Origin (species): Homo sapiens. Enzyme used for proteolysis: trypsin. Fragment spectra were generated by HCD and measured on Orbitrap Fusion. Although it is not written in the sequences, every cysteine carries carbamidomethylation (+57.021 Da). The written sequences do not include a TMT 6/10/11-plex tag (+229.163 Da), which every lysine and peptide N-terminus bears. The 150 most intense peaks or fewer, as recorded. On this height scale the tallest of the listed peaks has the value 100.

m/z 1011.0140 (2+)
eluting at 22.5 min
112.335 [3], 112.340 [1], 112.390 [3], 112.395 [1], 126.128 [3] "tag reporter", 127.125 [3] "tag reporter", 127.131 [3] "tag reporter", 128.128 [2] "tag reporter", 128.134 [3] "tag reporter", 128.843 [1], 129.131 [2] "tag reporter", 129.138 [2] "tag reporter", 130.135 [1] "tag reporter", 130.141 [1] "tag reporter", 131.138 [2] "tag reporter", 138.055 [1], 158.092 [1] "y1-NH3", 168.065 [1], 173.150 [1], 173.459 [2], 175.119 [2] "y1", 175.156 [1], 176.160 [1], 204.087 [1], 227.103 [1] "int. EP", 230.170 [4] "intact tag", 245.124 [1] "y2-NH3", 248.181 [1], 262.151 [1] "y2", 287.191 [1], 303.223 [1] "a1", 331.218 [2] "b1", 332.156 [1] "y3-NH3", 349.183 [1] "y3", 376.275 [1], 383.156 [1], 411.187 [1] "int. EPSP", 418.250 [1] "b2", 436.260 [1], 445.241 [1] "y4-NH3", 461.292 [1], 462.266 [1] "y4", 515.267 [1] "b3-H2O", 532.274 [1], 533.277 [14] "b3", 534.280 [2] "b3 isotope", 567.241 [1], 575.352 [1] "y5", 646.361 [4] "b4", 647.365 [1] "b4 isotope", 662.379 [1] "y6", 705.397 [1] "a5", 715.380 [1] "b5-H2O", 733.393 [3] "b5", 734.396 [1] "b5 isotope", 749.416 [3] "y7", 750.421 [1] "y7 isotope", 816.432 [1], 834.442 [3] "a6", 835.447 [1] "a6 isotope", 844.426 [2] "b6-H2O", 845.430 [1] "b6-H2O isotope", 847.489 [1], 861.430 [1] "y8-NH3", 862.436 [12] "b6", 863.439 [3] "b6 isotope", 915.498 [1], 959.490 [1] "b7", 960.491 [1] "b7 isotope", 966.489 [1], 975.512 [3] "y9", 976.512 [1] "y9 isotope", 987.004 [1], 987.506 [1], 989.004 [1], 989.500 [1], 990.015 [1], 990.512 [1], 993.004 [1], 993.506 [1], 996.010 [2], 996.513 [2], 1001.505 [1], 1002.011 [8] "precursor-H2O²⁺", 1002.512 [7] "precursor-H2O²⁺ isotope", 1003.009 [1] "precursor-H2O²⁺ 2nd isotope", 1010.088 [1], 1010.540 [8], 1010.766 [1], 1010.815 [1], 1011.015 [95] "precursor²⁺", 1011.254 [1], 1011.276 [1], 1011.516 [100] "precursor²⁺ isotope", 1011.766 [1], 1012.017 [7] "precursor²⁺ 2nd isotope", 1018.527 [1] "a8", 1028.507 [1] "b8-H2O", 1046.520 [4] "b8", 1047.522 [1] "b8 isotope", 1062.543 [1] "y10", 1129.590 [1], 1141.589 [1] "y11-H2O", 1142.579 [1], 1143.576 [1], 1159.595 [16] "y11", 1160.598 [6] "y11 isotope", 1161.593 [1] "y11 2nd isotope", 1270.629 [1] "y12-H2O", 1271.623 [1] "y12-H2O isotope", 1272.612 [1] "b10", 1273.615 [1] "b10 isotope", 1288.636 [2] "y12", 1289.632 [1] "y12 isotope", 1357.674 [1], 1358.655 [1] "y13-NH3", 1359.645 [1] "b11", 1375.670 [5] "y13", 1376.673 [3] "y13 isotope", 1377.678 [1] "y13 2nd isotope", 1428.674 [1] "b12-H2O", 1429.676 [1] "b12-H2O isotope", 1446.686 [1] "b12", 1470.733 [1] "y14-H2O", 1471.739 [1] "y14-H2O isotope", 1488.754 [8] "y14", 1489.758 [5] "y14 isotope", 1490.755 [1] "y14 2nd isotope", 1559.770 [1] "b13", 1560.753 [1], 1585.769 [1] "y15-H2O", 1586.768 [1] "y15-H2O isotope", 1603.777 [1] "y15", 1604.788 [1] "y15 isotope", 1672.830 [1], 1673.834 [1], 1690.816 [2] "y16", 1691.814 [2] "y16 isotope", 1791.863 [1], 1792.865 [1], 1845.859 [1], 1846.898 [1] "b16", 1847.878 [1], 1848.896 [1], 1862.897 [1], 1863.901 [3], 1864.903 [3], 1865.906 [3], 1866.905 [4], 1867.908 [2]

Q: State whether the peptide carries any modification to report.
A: No, none to report.

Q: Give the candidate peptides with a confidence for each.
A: {"TSDISEPSPESSILSSR": "99%"}